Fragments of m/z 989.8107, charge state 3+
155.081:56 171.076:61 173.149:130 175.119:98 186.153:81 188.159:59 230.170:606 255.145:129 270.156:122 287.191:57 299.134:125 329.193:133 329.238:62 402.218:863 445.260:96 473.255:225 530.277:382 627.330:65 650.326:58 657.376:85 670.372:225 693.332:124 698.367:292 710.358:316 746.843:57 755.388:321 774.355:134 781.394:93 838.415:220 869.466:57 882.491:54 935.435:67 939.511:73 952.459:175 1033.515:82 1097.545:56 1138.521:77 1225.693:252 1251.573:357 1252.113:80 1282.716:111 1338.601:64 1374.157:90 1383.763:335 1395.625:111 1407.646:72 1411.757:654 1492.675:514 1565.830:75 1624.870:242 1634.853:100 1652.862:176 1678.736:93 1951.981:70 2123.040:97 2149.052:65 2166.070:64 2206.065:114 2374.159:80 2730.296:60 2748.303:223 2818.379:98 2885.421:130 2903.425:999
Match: (tmt)-GDAGPAGP(ox)K(tmt)GEPGSP(ox)GENGAP(ox)GQM(ox)GPR
Probability correct: 0.75
Explained peaks: 175.119 = y1, 230.170 = whole tag, 255.145 = y2-NH3, 287.191 = b1, 299.134 = int(P(ox)GQ), 329.193 = y3, 402.218 = b2, 445.260 = a3, 473.255 = b3, 530.277 = b4, 627.330 = b5, 657.376 = int(P(ox)K(tmt)GE), 670.372 = a6, 698.367 = b6, 710.358 = y7-CH4SO, 755.388 = b7, 774.355 = y7, 781.394 = y8-CH4SO, 838.415 = y9-CH4SO, 952.459 = y10-CH4SO, 1033.515 = b18 2+, 1097.545 = b20 2+, 1138.521 = y12-CH4SO, 1225.693 = b9, 1251.573 = y13-CH4SO, 1282.716 = b10, 1338.601 = y14-CH4SO, 1383.763 = a11, 1395.625 = y15-CH4SO, 1411.757 = b11, 1492.675 = y16-CH4SO, 1565.830 = b13, 1624.870 = a14, 1634.853 = b14-H2O, 1652.862 = b14, 1678.736 = y18-CH4SO, 1951.981 = b17, 2123.040 = b19, 2149.052 = y20-CH4SO, 2206.065 = y21-CH4SO, 2374.159 = y23-CH4SO

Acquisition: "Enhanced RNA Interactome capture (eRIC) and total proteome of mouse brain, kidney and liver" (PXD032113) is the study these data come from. Source organism: Mus musculus. Experimental condition: strain: C57BL/6J; genotype: wild type. The peptides come from proteins digested with trypsin. The mass spectrometer used for acquisition was Orbitrap Fusion Lumos.